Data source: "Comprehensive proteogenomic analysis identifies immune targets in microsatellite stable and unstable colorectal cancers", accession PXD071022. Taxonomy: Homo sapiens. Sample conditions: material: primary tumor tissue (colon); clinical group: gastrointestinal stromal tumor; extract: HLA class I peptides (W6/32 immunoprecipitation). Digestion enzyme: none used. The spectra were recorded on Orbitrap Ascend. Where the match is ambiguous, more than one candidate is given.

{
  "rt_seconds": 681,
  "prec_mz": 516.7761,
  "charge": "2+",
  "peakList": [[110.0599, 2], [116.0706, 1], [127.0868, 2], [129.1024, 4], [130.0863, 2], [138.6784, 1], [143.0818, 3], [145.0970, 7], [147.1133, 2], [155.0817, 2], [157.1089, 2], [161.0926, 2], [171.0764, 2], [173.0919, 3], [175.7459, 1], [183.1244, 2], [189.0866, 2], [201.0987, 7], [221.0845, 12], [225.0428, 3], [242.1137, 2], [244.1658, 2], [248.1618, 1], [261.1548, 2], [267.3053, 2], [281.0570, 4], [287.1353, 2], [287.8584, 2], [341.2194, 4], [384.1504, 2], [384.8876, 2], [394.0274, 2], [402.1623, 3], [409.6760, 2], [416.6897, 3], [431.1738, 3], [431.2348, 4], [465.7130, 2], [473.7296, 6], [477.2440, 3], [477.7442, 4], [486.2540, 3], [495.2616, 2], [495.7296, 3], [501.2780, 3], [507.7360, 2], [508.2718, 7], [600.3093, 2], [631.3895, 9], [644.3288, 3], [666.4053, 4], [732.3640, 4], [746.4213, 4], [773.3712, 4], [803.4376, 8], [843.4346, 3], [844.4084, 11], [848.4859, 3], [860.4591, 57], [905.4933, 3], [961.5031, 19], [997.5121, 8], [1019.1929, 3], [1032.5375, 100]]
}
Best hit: ATGGDITRNK [almost certain, 99%]
Molecular formula: C41H73N15O16
Precursor mass error: +1.6 ppm
Share of listed intensity explained: 61%
Bonds covered: 7 of 9
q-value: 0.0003
Taxon: Homo sapiens
Order taken from the database: I6-R8
Ion assignments: prec 1032.54, y8 860.46, y9 961.50, y5 631.39, y7 803.44, a2 145.10, y1-H2O 129.10, y6 746.42, b2 173.09, y4-NH3 501.28, y8-NH3 843.43, b5 402.16, b2-H2O 155.08, b5-H2O 384.15, b4 287.14, y2 261.15, y1-NH3 130.09, y1 147.11
Likely co-fragmented peptide: STAEESSPPK (2+), giving b2 189.09, y2 244.17, y3 341.22, y6 644.33, y7 773.37, y8 844.41